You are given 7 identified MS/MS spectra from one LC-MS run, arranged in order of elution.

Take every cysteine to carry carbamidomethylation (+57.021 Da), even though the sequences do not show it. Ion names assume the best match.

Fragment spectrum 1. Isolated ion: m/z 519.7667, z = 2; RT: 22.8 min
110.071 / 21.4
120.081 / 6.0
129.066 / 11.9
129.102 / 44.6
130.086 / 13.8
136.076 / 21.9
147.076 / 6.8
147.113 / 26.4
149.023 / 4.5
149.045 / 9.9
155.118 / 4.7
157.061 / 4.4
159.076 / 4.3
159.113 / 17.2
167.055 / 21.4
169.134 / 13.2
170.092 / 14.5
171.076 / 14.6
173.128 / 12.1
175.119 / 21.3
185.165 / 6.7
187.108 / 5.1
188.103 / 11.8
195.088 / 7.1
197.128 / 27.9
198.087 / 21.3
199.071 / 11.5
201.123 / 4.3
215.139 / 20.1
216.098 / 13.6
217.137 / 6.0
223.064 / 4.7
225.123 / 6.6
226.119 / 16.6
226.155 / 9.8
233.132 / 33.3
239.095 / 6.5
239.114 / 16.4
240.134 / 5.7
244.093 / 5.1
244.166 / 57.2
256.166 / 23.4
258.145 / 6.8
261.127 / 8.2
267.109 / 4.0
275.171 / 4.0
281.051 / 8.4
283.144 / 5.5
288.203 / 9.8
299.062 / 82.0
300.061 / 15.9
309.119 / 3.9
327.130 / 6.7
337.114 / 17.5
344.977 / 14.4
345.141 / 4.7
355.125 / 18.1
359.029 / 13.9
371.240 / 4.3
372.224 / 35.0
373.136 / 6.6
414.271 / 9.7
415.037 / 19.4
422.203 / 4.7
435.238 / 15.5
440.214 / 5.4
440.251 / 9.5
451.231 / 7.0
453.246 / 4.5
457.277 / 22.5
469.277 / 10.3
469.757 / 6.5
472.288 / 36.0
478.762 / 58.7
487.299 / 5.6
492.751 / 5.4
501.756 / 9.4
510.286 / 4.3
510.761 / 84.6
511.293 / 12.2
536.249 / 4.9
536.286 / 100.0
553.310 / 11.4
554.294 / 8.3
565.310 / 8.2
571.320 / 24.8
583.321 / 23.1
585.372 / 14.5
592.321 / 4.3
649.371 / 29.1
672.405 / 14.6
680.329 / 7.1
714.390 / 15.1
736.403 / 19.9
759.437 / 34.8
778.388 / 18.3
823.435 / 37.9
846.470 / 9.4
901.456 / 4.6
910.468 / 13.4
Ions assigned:
175.119	y1 +R
288.203	y2 +I
435.238	y3 +M(ox)
536.286	y4 +T
649.371	y5 +I
736.403	y6 +S
823.435	y7 +S
910.468	y8 +S
216.098	b2 +QS
371.240	y3-CH4SO
472.288	y4-CH4SO
585.372	y5-CH4SO
672.405	y6-CH4SO
759.437	y7-CH4SO
846.470	y8-CH4SO
198.087	b2-H2O
199.071	b2-NH3
373.136	b4-NH3
188.103	a2
510.761	prec-H2O 2+
First choice: QSSSITM(ox)IR - high, 99%
Chemical formula: C41H75N13O16S
Calculated mass: 1037.5175 Da
Precursor mass error: +1.3 ppm
Intensity explained: 31%
Organism: Sulfurospirillum multivorans

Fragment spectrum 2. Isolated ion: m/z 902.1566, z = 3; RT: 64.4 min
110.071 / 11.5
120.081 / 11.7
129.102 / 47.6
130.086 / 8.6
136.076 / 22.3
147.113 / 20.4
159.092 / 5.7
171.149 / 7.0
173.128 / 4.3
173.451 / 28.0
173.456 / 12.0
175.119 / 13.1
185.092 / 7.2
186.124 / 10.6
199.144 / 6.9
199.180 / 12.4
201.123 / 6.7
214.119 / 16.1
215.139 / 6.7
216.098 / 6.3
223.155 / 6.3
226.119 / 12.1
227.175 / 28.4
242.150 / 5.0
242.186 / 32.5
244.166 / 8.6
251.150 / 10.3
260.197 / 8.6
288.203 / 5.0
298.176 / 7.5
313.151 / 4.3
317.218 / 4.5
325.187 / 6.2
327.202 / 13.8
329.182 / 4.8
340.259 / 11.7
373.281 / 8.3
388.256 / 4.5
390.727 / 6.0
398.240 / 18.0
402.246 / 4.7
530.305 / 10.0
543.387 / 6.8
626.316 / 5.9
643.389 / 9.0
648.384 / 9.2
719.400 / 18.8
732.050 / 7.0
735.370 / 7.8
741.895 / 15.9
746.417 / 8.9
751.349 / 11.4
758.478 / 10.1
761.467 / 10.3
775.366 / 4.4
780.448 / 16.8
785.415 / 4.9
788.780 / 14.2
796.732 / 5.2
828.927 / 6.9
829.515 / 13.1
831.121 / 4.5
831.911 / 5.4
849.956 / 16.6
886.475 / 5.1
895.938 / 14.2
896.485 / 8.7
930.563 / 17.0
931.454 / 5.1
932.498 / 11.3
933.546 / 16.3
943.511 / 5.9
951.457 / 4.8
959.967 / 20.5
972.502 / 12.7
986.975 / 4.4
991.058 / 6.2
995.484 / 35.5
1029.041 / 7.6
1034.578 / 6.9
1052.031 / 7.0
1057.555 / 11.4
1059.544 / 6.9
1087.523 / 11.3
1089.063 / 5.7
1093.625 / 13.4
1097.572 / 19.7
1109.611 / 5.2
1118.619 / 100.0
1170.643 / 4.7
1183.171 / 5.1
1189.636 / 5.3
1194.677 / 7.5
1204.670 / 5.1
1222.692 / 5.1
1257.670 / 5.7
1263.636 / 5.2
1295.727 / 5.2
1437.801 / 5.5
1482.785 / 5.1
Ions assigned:
175.119	y1 +R
288.203	y2 +I
402.246	y3 +N
530.305	y4 +Q
643.389	y5 +I
780.448	y6 +H
390.727	y6 2+
943.511	y7 +Y
1057.555	y8 +N
1170.643	y9 +L
1257.670	y10 +S
1482.785	y12 +PQ
741.895	y12 2+
785.415	y13 2+ +S
828.927	y14 2+ +S
972.502	y17 2+ +SSL
1029.041	y18 2+ +L
1097.572	y19 2+ +H
1189.636	y21 2+ +AI
831.121	y22 3+ +L
214.119	b2 +NV
327.202	b3 +L
398.240	b4 +A
648.384	b6 +IH
761.467	b7 +L
1089.063	y19-NH3 2+
1118.619	b11-NH3
1204.670	b12-H2O
186.124	a2
896.485	prec-NH3 3+
313.151	SPQ internal
329.182	QSL internal
110.071	H immonium
136.076	Y immonium
First choice: NVLAIHLSSLSSPQSLNYHIQNIR - high, 99%
Chemical formula: C119H194N36O36
Calculated mass: 2703.4456 Da
Precursor mass error: +0.9 ppm
Intensity explained: 37%
Organism: Sulfurospirillum multivorans

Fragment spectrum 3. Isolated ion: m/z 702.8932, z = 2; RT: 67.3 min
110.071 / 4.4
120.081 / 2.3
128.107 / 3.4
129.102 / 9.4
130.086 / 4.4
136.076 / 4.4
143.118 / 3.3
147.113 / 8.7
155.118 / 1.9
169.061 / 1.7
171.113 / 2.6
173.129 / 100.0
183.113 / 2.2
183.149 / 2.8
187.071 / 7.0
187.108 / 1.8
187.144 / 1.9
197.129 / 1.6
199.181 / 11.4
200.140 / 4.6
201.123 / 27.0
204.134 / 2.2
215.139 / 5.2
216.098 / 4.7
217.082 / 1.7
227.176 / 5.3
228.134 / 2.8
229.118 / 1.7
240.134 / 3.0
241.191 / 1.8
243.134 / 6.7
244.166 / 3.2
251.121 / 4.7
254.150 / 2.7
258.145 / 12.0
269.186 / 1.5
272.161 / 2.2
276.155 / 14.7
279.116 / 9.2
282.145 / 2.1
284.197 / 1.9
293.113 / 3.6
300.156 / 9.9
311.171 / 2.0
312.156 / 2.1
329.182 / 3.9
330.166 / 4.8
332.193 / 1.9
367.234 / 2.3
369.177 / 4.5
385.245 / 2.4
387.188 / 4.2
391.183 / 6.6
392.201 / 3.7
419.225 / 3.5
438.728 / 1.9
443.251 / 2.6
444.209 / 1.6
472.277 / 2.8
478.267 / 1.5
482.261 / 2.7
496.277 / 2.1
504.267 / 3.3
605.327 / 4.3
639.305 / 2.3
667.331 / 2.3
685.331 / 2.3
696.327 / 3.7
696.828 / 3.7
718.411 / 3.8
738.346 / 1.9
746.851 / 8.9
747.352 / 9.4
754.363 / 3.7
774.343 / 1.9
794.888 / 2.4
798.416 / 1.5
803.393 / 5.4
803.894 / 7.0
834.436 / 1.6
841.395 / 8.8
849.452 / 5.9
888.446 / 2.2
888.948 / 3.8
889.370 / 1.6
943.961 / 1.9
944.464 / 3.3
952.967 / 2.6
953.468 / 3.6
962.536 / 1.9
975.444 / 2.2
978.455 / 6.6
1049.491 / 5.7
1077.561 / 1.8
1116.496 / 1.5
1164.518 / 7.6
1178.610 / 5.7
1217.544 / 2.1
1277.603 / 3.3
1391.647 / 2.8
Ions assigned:
147.113	y1 +K
204.134	y2 +G
332.193	y3 +Q
419.225	y4 +S
605.327	y6 +SV
718.411	y7 +L
849.452	y8 +M
962.536	y9 +I
1077.561	y10 +D
1178.610	y11 +T
227.176	b2 +LI
443.251	b4 +TD
129.102	y1-H2O
130.086	y1-NH3
187.108	y2-NH3
199.181	a2
First choice: LITDIMLSVSQGK - fairly high, 90%
Chemical formula: C61H109N15O20S
Calculated mass: 1403.7694 Da
Precursor mass error: +1.7 ppm
Intensity explained: 15%
Organism: Sulfurospirillum multivorans
Likely interfering peptide: SIEGLLTNLDAHSSYLDEK (3+, m/z 702.35): b2 201.123, y2 276.155, b3 330.166, b4 387.188, y3 391.183, y4 504.267, y5 667.331, y6 754.363, y7 841.395, y8 978.455, y9 1049.491, y10 1164.518, y11 1277.603, y12 1391.647

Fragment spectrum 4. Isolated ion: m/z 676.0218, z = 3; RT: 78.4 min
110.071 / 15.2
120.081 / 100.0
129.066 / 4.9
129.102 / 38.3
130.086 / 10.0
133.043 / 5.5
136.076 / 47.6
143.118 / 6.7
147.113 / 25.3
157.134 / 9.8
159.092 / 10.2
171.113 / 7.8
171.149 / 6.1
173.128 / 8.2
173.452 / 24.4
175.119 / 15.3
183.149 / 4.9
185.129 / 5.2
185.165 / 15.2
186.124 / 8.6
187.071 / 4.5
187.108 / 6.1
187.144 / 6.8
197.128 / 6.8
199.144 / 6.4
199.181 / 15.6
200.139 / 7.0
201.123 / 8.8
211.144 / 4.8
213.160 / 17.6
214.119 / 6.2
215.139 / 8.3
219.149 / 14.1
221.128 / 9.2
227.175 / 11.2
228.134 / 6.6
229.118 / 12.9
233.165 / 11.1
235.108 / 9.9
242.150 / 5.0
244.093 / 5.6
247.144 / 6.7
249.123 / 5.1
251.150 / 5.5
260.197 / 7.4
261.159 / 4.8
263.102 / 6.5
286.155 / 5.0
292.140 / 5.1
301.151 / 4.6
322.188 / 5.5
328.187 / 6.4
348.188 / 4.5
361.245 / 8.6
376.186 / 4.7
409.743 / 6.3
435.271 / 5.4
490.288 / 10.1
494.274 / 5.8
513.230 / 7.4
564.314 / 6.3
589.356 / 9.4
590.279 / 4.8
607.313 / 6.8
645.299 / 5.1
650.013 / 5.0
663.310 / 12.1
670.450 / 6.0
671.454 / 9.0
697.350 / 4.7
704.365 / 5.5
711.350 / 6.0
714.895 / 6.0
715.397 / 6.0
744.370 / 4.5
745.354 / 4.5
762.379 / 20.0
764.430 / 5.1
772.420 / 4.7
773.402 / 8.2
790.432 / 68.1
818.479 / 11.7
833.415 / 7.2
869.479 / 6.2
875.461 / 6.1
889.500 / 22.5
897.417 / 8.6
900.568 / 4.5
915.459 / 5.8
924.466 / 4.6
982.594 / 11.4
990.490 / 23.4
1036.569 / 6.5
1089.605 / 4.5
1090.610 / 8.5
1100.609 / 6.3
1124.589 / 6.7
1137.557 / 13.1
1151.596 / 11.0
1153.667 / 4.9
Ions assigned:
147.113	y1 +K
260.197	y2 +I
361.245	y3 +T
490.288	y4 +E
589.356	y5 +V
790.432	y7 +NS
889.500	y8 +V
1036.569	y9 +F
1151.596	y10 +D
186.124	b2 +GK
301.151	b3 +D
663.310	b6 +NTF
762.379	b7 +V
875.461	b8 +L
990.490	b9 +D
1137.557	b10 +F
833.415	b15 2+
129.102	y1-H2O
130.086	y1-NH3
772.420	y7-H2O
773.402	y7-NH3
645.299	b6-H2O
744.370	b7-H2O
745.354	b7-NH3
328.187	VLD internal
376.186	LDF internal
120.081	F immonium
First choice: GKDNTFVLDFVNSVETIK - high, 99%
Chemical formula: C91H144N22O30
Calculated mass: 2025.0419 Da
Precursor mass error: +0.8 ppm
Intensity explained: 43%
Organism: Sulfurospirillum multivorans

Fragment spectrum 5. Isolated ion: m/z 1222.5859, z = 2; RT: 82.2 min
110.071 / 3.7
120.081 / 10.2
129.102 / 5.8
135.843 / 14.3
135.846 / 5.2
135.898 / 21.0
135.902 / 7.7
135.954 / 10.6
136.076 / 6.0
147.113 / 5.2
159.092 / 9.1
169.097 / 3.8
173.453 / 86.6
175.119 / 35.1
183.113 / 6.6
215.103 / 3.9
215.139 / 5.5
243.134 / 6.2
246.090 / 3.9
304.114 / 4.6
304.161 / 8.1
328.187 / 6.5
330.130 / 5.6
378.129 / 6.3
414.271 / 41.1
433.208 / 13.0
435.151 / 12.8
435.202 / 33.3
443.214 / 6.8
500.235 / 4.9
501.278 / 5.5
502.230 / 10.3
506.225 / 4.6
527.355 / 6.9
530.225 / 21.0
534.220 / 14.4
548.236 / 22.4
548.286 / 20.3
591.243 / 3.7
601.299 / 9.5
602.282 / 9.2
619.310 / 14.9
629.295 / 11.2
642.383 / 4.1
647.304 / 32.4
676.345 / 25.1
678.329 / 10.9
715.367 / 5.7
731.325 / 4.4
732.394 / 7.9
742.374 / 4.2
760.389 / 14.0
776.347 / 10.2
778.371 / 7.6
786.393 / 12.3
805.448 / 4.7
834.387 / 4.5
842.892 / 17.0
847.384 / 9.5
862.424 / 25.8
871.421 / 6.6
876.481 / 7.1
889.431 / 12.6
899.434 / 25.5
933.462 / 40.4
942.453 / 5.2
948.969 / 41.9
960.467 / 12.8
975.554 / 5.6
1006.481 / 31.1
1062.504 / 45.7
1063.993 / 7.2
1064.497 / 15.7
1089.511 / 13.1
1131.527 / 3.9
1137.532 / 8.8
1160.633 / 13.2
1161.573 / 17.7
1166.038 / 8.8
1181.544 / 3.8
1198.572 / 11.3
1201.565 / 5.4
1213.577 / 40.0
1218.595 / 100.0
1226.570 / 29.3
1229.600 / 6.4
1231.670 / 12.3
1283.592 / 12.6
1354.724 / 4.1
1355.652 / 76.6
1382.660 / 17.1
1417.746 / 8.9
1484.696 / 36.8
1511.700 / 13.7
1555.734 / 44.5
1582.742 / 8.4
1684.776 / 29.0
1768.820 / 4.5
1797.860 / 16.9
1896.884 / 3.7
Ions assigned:
175.119	y1 +R
304.161	y2 +E
435.202	y3 +M
548.286	y4 +I
676.345	y5 +Q
862.424	y6 +W
933.462	y7 +A
1062.504	y8 +E
1161.573	y9 +V
1218.595	y10 +G
1355.652	y11 +H
678.329	y11 2+
1484.696	y12 +E
1555.734	y13 +A
778.371	y13 2+
1684.776	y14 +E
842.892	y14 2+
1797.860	y15 +L
899.434	y15 2+
948.969	y16 2+ +V
1006.481	y17 2+ +D
1063.993	y18 2+ +D
1137.532	y19 2+ +F
1166.038	y20 2+ +G
433.208	b4
548.236	b5 +D
647.304	b6 +V
760.389	b7 +L
889.431	b8 +E
960.467	b9 +A
1089.511	b10 +E
1226.570	b11 +H
1283.592	b12 +G
1382.660	b13 +V
1511.700	b14 +E
1582.742	b15 +A
1768.820	b16 +W
1896.884	b17 +Q
1201.565	y10-NH3
530.225	b5-H2O
629.295	b6-H2O
742.374	b7-H2O
871.421	b8-H2O
942.453	b9-H2O
619.310	a6
732.394	a7
1198.572	a11
1213.577	prec-H2O 2+
215.103	DV internal
215.139	LE-CO internal
243.134	LE internal
328.187	DVL internal
330.130	DDV internal
378.129	FDD internal
435.151	GFDD internal
443.214	DDVL internal
502.230	QIME internal
110.071	H immonium
120.081	F immonium
159.092	W immonium
1064.497	y18 2+ iso1
First choice: LGFDDVLEAEHGVEAWQIMER - high, 99%
Chemical formula: C108H162N28O35S
Calculated mass: 2443.1478 Da
Precursor mass error: +3.9 ppm
Intensity explained: 74%
Organism: Sulfurospirillum multivorans

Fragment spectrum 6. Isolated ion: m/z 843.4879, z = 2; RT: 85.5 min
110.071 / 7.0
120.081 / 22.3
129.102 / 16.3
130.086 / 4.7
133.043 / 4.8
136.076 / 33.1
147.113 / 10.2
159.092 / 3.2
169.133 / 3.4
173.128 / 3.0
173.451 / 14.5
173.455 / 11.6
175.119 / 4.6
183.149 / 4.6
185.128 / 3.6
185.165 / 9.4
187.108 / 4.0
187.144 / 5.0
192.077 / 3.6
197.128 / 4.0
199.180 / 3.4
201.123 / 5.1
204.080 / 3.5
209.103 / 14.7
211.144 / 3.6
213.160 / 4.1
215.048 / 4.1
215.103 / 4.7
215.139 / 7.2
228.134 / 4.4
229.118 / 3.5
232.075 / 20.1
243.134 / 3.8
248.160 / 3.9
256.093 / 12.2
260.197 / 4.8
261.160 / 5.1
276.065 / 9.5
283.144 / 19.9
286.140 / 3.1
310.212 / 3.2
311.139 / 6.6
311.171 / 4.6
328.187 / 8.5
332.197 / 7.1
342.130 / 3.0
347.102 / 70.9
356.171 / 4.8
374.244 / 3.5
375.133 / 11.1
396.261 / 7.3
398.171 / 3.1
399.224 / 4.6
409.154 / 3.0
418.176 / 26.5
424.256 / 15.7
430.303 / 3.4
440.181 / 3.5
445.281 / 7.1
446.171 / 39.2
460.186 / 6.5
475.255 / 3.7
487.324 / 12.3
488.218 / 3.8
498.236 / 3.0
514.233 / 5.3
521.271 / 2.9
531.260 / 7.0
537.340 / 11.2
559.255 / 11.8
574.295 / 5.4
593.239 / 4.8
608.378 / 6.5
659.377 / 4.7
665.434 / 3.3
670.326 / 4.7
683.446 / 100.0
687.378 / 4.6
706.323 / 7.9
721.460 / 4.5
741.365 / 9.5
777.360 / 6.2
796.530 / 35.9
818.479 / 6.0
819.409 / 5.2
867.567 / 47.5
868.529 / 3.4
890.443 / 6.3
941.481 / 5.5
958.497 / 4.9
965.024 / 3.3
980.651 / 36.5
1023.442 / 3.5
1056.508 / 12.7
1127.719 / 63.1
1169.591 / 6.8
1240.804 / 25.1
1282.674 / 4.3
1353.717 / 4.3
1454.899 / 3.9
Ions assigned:
147.113	y1 +K
260.197	y2 +I
430.303	y4 +GI
487.324	y5 +G
683.446	y7 +PV
796.530	y8 +I
867.567	y9 +A
980.651	y10 +L
1127.719	y11 +F
1240.804	y12 +I
1454.899	y14 +DV
232.075	b2 +AC
347.102	b3 +D
446.171	b4 +V
559.255	b5 +I
706.323	b6 +F
819.409	b7 +L
890.443	b8 +A
129.102	y1-H2O
130.086	y1-NH3
204.080	a2
418.176	a4
531.260	a5
169.133	PV-CO internal
183.149	IP-CO internal
185.128	LA internal
185.165	VI-CO internal
187.108	DV-CO internal
197.128	PV internal
211.144	IP internal
213.160	VI internal
215.103	DV internal
228.134	GGI internal
261.160	IF internal
276.065	CD internal
310.212	IPV internal
311.171	PVGG internal
328.187	DVI internal
332.197	FLA internal
374.244	IFL internal
375.133	CDV internal
424.256	PVGGI internal
445.281	IFLA internal
475.255	DVIF internal
488.218	CDVI internal
537.340	PVGGII internal
120.081	F immonium
133.043	C(cam) immonium
First choice: ACDVIFLAIPVGGIIK - high, 99%
Chemical formula: C79H132N18O20S
Calculated mass: 1684.9586 Da
Precursor mass error: +1.6 ppm
Intensity explained: 69%
Organism: Sulfurospirillum multivorans
Likely interfering peptide: AKPVILEPIM(ox)KVEVETPEDFMGDVIGDLNR (4+, m/z 843.44): y1 175.119, b4 396.261, y5 574.295, y6 687.378, y9 958.497

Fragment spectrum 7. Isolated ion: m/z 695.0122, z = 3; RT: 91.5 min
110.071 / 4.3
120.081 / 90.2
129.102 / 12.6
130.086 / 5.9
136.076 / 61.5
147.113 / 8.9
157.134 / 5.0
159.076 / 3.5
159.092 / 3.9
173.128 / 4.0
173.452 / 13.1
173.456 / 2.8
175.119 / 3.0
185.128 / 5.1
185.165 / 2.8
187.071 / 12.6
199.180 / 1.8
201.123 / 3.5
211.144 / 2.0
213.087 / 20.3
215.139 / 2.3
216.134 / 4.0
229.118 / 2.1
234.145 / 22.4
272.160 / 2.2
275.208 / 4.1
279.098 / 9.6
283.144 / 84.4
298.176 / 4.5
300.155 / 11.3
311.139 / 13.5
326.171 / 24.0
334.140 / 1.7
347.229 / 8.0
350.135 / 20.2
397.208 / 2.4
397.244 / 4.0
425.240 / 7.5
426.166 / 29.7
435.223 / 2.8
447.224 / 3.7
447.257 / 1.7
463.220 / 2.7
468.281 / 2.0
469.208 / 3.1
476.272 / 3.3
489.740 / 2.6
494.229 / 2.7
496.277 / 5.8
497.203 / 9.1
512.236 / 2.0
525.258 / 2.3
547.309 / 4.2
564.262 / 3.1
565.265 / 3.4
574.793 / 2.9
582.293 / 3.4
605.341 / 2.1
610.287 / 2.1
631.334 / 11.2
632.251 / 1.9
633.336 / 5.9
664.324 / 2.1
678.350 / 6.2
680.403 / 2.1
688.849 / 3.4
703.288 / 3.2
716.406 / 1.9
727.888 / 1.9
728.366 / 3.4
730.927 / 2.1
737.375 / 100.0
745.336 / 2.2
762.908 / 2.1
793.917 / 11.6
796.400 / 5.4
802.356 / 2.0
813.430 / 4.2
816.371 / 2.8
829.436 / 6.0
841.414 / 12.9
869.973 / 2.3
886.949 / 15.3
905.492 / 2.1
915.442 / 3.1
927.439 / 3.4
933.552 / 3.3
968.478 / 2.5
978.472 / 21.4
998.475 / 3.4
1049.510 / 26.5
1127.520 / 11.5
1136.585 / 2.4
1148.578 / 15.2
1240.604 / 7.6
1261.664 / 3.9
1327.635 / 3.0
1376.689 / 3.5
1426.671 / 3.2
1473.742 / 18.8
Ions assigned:
147.113	y1 +K
234.145	y2 +S
347.229	y3 +I
476.272	y4 +E
547.309	y5 +A
678.350	y6 +M
841.414	y7 +Y
978.472	y8 +H
489.740	y8 2+
1049.510	y9 +A
525.258	y9 2+
1148.578	y10 +V
574.793	y10 2+
1261.664	y11 +I
631.334	y11 2+
1376.689	y12 +D
688.849	y12 2+
1473.742	y13 +P
737.375	y13 2+
793.917	y14 2+ +L
829.436	y15 2+ +A
886.949	y16 2+ +D
968.478	y17 2+ +Y
311.139	b2 +FY
426.166	b3 +D
497.203	b4 +A
610.287	b5 +L
129.102	y1-H2O
130.086	y1-NH3
216.134	y2-H2O
728.366	y13-H2O 2+
283.144	a2
469.208	a4
582.293	a5
157.134	AL-CO internal
159.076	DA-CO internal
173.128	IS-CO internal
185.128	AL internal
187.071	DA internal
201.123	IS internal
211.144	LP internal
213.087	PD internal
229.118	DI internal
279.098	YD internal
300.155	DAL internal
326.171	LPD internal
350.135	YDA internal
397.208	DALP internal
425.240	PDIV internal
463.220	YDAL internal
496.277	PDIVA internal
633.336	PDIVAH internal
110.071	H immonium
120.081	F immonium
136.076	Y immonium
First choice: FYDALPDIVAHYMAEISK - high, 99%
Chemical formula: C97H143N21O28S
Calculated mass: 2082.0132 Da
Precursor mass error: +0.7 ppm
Intensity explained: 84%
Organism: Sulfurospirillum multivorans

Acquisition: The study covers Sulfurospirillum multivorans and Sulfurospirillum cavolei NBRC 109482. Recorded for this sample: material: cells; extract: crude extract, short SDS gel cleanup. The peptides result from digestion with trypsin. The measurements used Orbitrap Fusion as the mass spectrometer and HCD for fragmentation.